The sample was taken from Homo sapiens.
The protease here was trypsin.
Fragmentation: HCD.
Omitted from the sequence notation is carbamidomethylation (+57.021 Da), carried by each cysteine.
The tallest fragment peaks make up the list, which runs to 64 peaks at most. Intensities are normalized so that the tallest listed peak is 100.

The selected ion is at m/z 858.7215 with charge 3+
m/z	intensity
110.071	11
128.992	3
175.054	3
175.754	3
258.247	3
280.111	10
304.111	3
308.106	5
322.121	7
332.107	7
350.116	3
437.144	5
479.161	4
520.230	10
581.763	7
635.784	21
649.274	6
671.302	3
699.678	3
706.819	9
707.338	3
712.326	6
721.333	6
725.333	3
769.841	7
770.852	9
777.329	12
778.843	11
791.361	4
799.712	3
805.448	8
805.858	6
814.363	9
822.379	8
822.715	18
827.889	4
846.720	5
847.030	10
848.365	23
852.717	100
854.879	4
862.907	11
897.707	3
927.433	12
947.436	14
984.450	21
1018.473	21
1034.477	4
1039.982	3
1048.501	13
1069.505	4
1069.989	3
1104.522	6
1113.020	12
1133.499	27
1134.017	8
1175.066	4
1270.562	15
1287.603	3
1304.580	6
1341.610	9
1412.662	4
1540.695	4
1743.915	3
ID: (ac)-CFEKNEAIQAAHDAVAQEGQCR
Conf.: 99%
Close rivals: none in contention
PTMs: acetylation on the N-terminus | Elemental formula: C105H164N34O38S2 | Precursor error: +1.5 ppm | Share of listed intensity explained: 76% | Bond coverage: 16 of 21 | Precursor neutral mass: 2573.143 Da
Marked peaks:
ion	m/z
Imm-H	110.071
a1	175.054
a2	322.121
b2-H2O	332.107
b2	350.116
b3	479.161
y4	520.230
b9 2+	581.763
y11 2+	635.784
y5	649.274
y12 2+	671.302
y13 2+	706.819
b12-H2O 2+	712.326
b12 2+	721.333
b13-H2O 2+	769.841
y14 2+	770.852
y6	777.329
b13 2+	778.843
b14-NH3 2+	805.858
b14 2+	814.363
y7	848.365
prec-H2O 3+	852.717
y16 2+	862.907
y17 2+	927.433
y8	947.436
y18 2+	984.450
y9	1018.473
y19-NH3 2+	1039.982
y19 2+	1048.501
y20-NH3 2+	1104.522
y20 2+	1113.020
y10	1133.499
y11	1270.562
b11	1304.580
y12	1341.610
y14	1540.695